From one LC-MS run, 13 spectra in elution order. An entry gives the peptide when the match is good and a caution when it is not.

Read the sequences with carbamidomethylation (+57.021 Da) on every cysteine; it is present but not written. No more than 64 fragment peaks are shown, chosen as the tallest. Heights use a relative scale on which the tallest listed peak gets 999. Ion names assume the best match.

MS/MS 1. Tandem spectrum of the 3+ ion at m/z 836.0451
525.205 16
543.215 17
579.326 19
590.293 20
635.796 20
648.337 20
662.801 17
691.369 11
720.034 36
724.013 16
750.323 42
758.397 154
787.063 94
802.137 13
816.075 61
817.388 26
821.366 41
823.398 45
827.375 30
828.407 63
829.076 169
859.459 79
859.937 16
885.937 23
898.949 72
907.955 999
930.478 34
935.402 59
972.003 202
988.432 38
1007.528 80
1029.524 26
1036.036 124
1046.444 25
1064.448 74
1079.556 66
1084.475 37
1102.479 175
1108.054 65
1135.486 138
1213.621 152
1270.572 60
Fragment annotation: 1102.479 b12; 1135.486 y11; 1064.448 y10; 1270.572 b14; 935.402 y9; 750.323 y7; 821.366 y8; 1084.475 b12-H2O; 1046.444 y10-H2O; 635.796 b14++; 590.293 y6
Peptide matches:
1. LGAGGRDDGSTDPAVAENACGSAEAR with an M+2 precursor [high]
Molecular formula: C97H158N34O42S | Bonds covered: 8 of 25 | Order taken from the database: L1-D12, P13-A14, G21-R26

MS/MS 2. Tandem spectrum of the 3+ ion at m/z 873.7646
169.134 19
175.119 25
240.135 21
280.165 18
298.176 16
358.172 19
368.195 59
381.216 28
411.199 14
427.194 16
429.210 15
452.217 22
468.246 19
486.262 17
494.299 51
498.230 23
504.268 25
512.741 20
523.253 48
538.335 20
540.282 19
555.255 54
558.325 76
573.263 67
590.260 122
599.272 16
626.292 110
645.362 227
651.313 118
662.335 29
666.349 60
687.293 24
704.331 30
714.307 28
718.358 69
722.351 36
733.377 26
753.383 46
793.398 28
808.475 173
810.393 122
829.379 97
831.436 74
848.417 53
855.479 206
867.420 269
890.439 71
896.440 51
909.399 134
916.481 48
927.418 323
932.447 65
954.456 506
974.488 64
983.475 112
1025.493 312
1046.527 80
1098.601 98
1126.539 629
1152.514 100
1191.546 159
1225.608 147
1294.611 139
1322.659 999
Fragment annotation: 1322.659 y14; 1126.539 y12; 954.456 y10; 927.418 b12; 1025.493 y11; 867.420 y9; 1225.608 y13; 1294.611 b16; 909.399 b12-H2O; 810.393 y8; 626.292 b9-H2O; 573.263 b8; 666.349 y6; 368.195 int(PAAQ); 555.255 b8-H2O; 494.299 y4; 523.253 int(PDAPAA); 753.383 y7; 381.216 y3; 498.230 b7-H2O; 452.217 int(PDAPA); 240.135 int(APA); 358.172 b5; 280.165 int(PVT-H2O); 298.176 int(PVT); 429.210 b6; 411.199 b6-H2O
Peptide matches:
1. AAASGASGAPDAPAAQPVTASGGSGDLSFK with an M+3 precursor [very high]
Molecular formula: C110H174N32O42 | Bonds covered: 15 of 29 | Order taken from the database: A1-G5, S7-G8, A9-A12, P13-Q16, G25-D26, S28-K30

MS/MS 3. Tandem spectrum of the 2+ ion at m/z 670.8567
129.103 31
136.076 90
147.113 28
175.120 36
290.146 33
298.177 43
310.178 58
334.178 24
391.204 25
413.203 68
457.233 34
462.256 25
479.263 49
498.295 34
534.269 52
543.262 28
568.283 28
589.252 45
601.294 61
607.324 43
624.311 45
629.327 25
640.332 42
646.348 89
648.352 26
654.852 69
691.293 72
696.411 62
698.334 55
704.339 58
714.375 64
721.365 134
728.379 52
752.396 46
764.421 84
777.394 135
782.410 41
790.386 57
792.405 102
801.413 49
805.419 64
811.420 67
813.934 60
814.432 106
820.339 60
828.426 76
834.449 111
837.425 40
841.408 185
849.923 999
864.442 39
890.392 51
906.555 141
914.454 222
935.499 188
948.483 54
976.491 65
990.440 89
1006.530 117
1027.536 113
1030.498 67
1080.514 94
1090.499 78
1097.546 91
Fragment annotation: 935.499 y8; 721.365 y6; 1006.530 y9; 834.449 y7; 136.076 imm. Y; 704.339 y6-NH3; 479.263 y4; 607.324 y5; 129.103 y1-H2O; 147.113 y1; 334.178 b3
Peptide matches:
1. AVYATLNQFQGK with an M+1 precursor [very high]
Molecular formula: C61H94N16O18 | Bonds covered: 7 of 11 | Order taken from the database: A1-Y3, F9-G11

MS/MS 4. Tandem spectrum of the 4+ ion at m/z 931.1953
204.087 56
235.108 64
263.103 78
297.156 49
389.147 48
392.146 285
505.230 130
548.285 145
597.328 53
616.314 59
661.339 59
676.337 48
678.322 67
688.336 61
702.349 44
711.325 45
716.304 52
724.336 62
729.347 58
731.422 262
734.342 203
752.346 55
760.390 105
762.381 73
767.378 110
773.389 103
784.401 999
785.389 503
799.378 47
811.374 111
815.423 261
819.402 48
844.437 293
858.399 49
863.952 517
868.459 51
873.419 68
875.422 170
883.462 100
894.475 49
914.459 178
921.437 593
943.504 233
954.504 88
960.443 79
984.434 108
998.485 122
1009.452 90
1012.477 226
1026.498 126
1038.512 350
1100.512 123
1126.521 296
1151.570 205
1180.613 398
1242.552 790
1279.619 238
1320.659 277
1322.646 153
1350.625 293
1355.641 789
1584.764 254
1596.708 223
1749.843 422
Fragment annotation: 784.401 y8; 863.952 y19++; 1320.659 y30++; 815.423 y18++; 767.378 y8-NH3; 883.462 y9; 954.504 y10; 616.314 y6; 297.156 int(QAP); 389.147 b3
Peptide matches:
1. SWDYTVQSGGPSGSAGATGDLPPPGQAPGAAVPAGVNNGR with an M+1 precursor [very low]
2. SWDYTVQ(deam)SGGPSGSAGATGDLPPPGQAPGAAVPAGVNNGR [very low]
A deamidated peptide is hard to tell from a heavier isotope of the unmodified one.

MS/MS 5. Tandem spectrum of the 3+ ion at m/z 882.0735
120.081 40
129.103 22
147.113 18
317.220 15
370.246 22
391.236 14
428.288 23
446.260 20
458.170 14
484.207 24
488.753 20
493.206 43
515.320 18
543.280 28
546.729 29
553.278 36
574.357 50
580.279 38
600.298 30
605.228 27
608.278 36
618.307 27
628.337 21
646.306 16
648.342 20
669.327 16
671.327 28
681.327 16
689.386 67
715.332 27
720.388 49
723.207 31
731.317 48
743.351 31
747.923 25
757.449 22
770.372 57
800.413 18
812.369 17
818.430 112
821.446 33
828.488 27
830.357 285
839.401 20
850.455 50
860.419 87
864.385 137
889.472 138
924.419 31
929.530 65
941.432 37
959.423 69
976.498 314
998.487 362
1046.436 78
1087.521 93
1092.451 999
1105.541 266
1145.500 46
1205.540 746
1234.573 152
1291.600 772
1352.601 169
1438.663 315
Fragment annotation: 1092.451 b10; 1291.600 y12; 1205.540 b11; 1438.663 y13; 976.498 y9; 830.357 b8; 1105.541 y10; 1352.601 b12; 1234.573 y11; 889.472 y8; 818.430 y7; 1087.521 y10-H2O; 959.423 b9-H2O; 689.386 y6; 574.357 y5; 120.081 imm. F; 553.278 y10++; 600.298 b6; 546.729 b10++; 715.332 b7; 129.103 y1-H2O; 370.246 b4; 446.260 y4; 488.753 y9++; 147.113 y1; 800.413 y7-H2O; 646.306 y12++; 317.220 y3
Peptide matches:
1. KAAVDDDDFDLFGEESAEDKEAVK with an M+1 precursor [very high]
Molecular formula: C113H171N27O46 | Bonds covered: 17 of 23 | Order taken from the database: K1-V4, F9-D10, A22-V23

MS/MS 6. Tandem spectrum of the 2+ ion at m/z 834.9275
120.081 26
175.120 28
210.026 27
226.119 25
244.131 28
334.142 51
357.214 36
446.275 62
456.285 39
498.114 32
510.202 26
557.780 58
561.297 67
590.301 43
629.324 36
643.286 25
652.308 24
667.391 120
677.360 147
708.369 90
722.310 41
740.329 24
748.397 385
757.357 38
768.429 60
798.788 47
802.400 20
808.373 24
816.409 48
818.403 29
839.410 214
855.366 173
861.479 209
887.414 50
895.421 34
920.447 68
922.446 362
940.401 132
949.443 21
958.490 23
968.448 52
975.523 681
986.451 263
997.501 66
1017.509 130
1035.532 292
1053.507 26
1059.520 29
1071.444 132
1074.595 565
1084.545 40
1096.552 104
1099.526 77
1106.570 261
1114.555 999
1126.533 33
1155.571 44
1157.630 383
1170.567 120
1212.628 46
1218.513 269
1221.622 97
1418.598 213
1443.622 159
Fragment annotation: 975.523 y10; 1074.595 y11; 748.397 y8; 1157.630 y12-CH4SO; 861.479 y9; 677.360 y7; 1221.622 y12; 920.447 b8; 334.142 b3; 175.120 y1; 244.131 int(SVG); 120.081 imm. F; 226.119 int(SVG-H2O); 958.490 y10-NH3
Peptide matches:
1. GEFLM(ox)VNIASTSVGAR with an M+1 precursor [very high]
Molecular formula: C71H118N20O24S | Bonds covered: 8 of 15 | Order taken from the database: G1-F3, S10-A15

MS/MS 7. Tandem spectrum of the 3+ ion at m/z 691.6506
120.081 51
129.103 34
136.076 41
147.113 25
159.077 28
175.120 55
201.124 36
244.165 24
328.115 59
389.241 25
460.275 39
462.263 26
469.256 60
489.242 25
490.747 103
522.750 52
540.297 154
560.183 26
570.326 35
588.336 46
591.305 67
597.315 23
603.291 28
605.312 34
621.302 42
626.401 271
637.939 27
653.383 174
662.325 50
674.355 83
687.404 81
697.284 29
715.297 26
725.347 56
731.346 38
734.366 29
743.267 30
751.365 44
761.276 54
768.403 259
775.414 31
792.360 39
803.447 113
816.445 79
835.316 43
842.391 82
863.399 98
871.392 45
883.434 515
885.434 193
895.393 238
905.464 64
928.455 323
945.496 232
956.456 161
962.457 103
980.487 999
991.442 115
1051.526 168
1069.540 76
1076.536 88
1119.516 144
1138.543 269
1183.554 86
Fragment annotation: 980.487 y8; 883.434 y7; 1138.543 y10; 768.403 y6; 653.383 y5; 1051.526 y9; 540.297 y4; 490.747 y8++; 469.256 y3; 328.115 int(PDD); 175.120 y1; 120.081 imm. F; 835.316 b7; 159.077 a2; 560.183 b5
Peptide matches:
1. DAEDEKM(ox)VSAPDDLAFFR with an M+1 precursor [very high]
Molecular formula: C89H134N22O33S | Bonds covered: 11 of 17 | Order taken from the database: D1-E5, K6-M7

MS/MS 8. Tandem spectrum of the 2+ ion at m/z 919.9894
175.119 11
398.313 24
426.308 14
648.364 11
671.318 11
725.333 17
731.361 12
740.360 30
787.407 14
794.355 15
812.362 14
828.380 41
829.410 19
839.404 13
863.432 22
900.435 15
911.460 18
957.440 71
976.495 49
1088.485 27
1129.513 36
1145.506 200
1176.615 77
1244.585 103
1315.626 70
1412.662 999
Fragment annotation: 1412.662 y14; 1145.506 y11; 1244.585 y12; 957.440 y9; 1315.626 y13; 1088.485 y10; 398.313 a4; 725.333 y6-NH3; 426.308 b4; 812.362 y7-NH3; 175.119 y1
Peptide matches:
1. KLALPAVGMGASYFAADR with an M+1 precursor [high]
Molecular formula: C83H132N22O23S | Bonds covered: 7 of 17 | Order taken from the database: K1-L4, G10-D17

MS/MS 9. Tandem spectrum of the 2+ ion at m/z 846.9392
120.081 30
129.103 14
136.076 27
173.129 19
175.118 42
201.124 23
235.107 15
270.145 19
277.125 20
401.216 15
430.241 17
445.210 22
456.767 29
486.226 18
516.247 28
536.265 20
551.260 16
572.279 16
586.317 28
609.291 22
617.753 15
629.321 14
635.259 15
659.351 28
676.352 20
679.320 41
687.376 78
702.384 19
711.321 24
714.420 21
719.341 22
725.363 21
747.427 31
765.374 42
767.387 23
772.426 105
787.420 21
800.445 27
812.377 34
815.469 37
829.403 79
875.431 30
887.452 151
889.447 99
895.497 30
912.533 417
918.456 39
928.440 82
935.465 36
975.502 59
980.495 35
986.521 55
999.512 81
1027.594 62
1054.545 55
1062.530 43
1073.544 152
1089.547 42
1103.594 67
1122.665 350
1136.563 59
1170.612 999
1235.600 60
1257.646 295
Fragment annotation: 1170.612 y11; 1257.646 y12; 1073.544 y10; 887.452 y8; 772.426 y7; 986.521 y9; 175.118 y1; 120.081 imm. F; 659.351 y6; 201.124 b2; 270.145 b3-H2O; 173.129 a2; 235.107 int(SF); 629.321 y12++
Peptide matches:
1. SLSFSPSVDLNALADR with an M+1 precursor [very high]
Molecular formula: C73H118N20O26 | Bonds covered: 9 of 15 | Order taken from the database: S1-L2, S3-F4, N11-D15

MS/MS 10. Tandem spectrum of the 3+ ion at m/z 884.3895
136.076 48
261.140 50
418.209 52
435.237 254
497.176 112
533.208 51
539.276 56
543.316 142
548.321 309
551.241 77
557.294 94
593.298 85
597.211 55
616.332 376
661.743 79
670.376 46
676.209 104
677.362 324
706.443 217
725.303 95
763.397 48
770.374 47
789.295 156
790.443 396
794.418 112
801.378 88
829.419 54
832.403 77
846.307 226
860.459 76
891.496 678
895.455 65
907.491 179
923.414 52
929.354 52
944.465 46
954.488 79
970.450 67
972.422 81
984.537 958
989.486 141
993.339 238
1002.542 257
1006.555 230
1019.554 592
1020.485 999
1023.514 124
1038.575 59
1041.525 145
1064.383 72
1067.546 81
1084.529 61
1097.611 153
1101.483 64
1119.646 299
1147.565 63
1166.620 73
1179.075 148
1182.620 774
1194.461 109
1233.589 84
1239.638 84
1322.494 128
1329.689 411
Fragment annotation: 1182.620 y9; 891.496 y7; 1019.554 y8; 1329.689 y10; 790.443 y6; 677.362 y5; 548.321 y4; 1002.542 y8-NH3; 435.237 y3; 993.339 b8; 846.307 b7; 789.295 b6; 1322.494 b11; 497.176 b8++; 676.209 b5; 661.743 b11++; 1064.383 b9; 597.211 b10++; 929.354 b8-CH4SO; 418.209 y3-NH3; 923.414 y15-NH3++; 136.076 imm. Y
Peptide matches:
1. MHEDM(diox)IGM(ox)AEEFYQTLELPYR [low]
2. M(diox)HEDMIGM(ox)AEEFYQTLELPYR [very low]
Positional isomers that this scan does not fully resolve.

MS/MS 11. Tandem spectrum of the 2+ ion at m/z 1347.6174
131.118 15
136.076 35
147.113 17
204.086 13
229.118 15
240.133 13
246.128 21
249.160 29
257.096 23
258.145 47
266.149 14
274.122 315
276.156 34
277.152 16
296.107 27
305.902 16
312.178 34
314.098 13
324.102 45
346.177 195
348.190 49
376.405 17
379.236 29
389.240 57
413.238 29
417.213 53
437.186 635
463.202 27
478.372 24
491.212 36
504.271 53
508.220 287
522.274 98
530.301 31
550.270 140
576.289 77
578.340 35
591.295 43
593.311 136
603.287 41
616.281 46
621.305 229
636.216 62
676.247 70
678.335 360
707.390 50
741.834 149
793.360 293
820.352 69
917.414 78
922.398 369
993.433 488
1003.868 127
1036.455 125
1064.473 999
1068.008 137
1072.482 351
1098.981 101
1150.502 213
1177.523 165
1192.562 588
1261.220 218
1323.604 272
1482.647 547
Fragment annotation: 1064.473 y10; 437.186 b3; 1192.562 y11; 1482.647 b12-H2O; 993.433 y9; 922.398 y8; 678.335 y6; 274.122 b2; 793.360 y7; 508.220 int(CYIA); 1323.604 y12; 621.305 b5; 550.270 b4; 593.311 a5; 1036.455 y18++; 522.274 a4; 389.240 y3; 504.271 y4; 348.190 int(YIA); 258.145 y2-H2O; 324.102 int(CY); 591.295 y5; 603.287 b5-H2O; 491.212 int(LDFD); 136.076 imm. Y; 276.156 y2; 413.238 int(IALD); 249.160 int(YI-CO); 296.107 int(CY-CO); 246.128 a2; 147.113 y1; 277.152 int(YI); 229.118 int(LD)
Peptide matches:
1. LCYIALDFDEEMKAAEDSSDIEK with an M+2 precursor [very high]
Molecular formula: C115H178N26O44S2 | Bonds covered: 16 of 22 | Order taken from the database: L1-C2, L6-E11

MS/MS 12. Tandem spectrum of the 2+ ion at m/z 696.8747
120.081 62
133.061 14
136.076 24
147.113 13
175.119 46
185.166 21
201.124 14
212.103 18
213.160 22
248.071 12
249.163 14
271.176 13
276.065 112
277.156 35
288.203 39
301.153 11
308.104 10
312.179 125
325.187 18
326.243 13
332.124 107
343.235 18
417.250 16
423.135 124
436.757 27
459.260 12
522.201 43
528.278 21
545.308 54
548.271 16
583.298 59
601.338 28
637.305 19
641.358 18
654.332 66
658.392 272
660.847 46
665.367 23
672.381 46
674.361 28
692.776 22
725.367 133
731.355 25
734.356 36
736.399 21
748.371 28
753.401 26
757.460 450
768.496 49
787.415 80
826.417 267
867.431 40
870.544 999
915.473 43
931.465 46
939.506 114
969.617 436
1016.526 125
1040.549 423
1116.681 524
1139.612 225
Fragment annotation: 870.544 y7; 1116.681 y9; 757.460 y6; 969.617 y8; 658.392 y5; 423.135 b3; 276.065 b2; 120.081 imm. F; 545.308 y4; 175.119 y1; 522.201 b4; 288.203 y2; 734.356 b6; 213.160 int(VL); 185.166 int(VL-CO); 528.278 y4-NH3; 641.358 y5-NH3; 417.250 y3; 271.176 y2-NH3; 326.243 int(LVL); 248.071 a2
Peptide matches:
1. DCFVLVLQELR with an M+1 precursor [very high]
Molecular formula: C62H102N16O18S | Bonds covered: 9 of 10 | Order taken from the database: D1-C2

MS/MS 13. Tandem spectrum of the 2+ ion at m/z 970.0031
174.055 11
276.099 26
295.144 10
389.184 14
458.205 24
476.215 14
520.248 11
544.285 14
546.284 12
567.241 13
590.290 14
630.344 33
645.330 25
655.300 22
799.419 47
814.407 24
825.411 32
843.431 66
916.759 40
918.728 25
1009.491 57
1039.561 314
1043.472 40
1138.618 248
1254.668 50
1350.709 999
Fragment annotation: 1350.709 y12; 1039.561 y9; 1138.618 y10; 843.431 y7; 276.099 b2; 458.205 b4-H2O; 476.215 b4; 389.184 b3
Peptide matches:
1. GW(diox)LSLPDVPVFSTSVFR [low]

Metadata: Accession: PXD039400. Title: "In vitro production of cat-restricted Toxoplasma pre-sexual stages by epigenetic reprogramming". Species in the dataset: Homo sapiens and Toxoplasma gondii RH. Conditions of this sample: strain: RH AP2XII-1 mAID / AP2XI-2 mAID; material: infected human foreskin fibroblast cells; genotype: AP2XII-1 and AP2XI-2 conditional double knockdown (auxin-inducible degron); treatment: indole-3-acetic acid (AP2 depletion); time: 48 h; medium: DMEM with 10% fetal bovine serum. Proteins were subjected to digestion with trypsin. For these measurements the instrument was Q Exactive HF.